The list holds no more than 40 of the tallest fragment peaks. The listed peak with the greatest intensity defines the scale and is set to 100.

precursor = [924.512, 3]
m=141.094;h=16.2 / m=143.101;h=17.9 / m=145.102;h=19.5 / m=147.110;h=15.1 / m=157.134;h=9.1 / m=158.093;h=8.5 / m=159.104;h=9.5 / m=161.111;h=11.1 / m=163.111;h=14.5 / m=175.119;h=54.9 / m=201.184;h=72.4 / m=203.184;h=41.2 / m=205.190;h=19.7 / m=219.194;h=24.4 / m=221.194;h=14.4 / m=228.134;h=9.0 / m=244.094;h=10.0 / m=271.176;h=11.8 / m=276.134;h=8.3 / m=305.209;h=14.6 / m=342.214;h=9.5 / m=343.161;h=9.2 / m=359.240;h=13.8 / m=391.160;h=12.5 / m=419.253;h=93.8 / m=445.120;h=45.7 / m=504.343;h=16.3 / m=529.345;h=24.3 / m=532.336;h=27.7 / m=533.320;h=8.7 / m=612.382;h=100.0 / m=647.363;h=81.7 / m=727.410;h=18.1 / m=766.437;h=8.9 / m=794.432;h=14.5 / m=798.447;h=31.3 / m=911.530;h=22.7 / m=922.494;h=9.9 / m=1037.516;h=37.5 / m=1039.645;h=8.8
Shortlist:
1) (+304.21)-NLDFQDVLDK(+304.21)LADM(+15.99)GIAIR, 0.99
Molecular formula: C108[13C]14H203N31[15N]2O37S; Calculated monoisotopic mass: 2770.5149 Da; Bonds covered: 9 of 18; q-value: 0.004; Precursor neutral mass: 2770.514 Da
Labelled peaks:
m=141.094;h=16.2 "none" / m=143.101;h=17.9 "none" / m=145.102;h=19.5 "none" / m=147.110;h=15.1 "none" / m=157.134;h=9.1 "none" / m=158.093;h=8.5 "y1-NH3" / m=159.104;h=9.5 "none" / m=161.111;h=11.1 "none" / m=163.111;h=14.5 "none" / m=175.119;h=54.9 "y1" / m=201.184;h=72.4 "none" / m=203.184;h=41.2 "none" / m=205.190;h=19.7 "none" / m=219.194;h=24.4 "none" / m=221.194;h=14.4 "none" / m=228.134;h=9.0 "none" / m=244.094;h=10.0 "internal-QD" / m=271.176;h=11.8 "y2-NH3" / m=276.134;h=8.3 "internal-FQ" / m=305.209;h=14.6 "tag ion" / m=342.214;h=9.5 "y3-NH3" / m=343.161;h=9.2 "internal-QDV" / m=359.240;h=13.8 "y3" / m=391.160;h=12.5 "internal-DFQ" / m=419.253;h=93.8 "b1" / m=445.120;h=45.7 "none" / m=504.343;h=16.3 "a2" / m=529.345;h=24.3 "y5" / m=532.336;h=27.7 "b2" / m=533.320;h=8.7 "none" / m=612.382;h=100.0 "y6-CH4SO" / m=647.363;h=81.7 "b3" / m=727.410;h=18.1 "y7-CH4SO" / m=766.437;h=8.9 "a4" / m=794.432;h=14.5 "b4" / m=798.447;h=31.3 "y8-CH4SO" / m=911.530;h=22.7 "y9-CH4SO" / m=922.494;h=9.9 "b5" / m=1037.516;h=37.5 "b6" / m=1039.645;h=8.8 "none"

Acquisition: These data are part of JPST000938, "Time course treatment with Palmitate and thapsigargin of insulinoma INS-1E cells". The sample comes from Rattus rattus. Experimental condition: material: INS-1E insulinoma cells; strain: INS-1E. The proteins had been digested by trypsin. MS instrument: LTQ Orbitrap Velos | fragmentation: HCD.